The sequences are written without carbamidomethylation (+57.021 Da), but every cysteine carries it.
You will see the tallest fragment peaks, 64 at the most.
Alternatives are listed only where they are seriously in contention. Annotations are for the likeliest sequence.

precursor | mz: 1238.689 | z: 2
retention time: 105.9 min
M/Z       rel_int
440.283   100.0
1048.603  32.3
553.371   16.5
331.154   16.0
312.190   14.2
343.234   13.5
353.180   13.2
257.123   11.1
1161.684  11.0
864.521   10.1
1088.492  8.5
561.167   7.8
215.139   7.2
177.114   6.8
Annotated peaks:
m/z 343.234: y3 +PVK
m/z 440.283: y4 +P
m/z 553.371: y5 +I
m/z 864.521: y8 +PVD
m/z 1048.603: y10 +PS
m/z 1161.684: y11 +L
m/z 257.123: internal QQ
ID: GVQQLLDAVVEYLPSPVDIPPVK (fairly high, 90%)
Modified residues: none; Chemical formula: C115H186N26O34; Monoisotopic mass: 2475.3625 Da; Matched intensity: 73%; Bonds covered: 6 of 22; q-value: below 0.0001; Taxon: Nitrospira moscoviensis; Observed mass: 2475.363 Da; Order not shown by the fragments: G1-Y12, P14-S15, P16-D18, P21-K23

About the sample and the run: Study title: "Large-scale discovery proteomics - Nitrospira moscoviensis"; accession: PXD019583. organism=Nitrospira moscoviensis. Recorded for this sample: run type: fraction series; strain: M-1; genome: NZ_CP011801.1; material: cells; medium: NOB mineral salts medium with nitrite; setting: membrane bioreactor, steady state; extract: soluble protein fraction, high pH reversed-phase fractionated; fraction: high pH fraction 6. The protein sample was treated with trypsin for digestion. Instrument used: Q Exactive.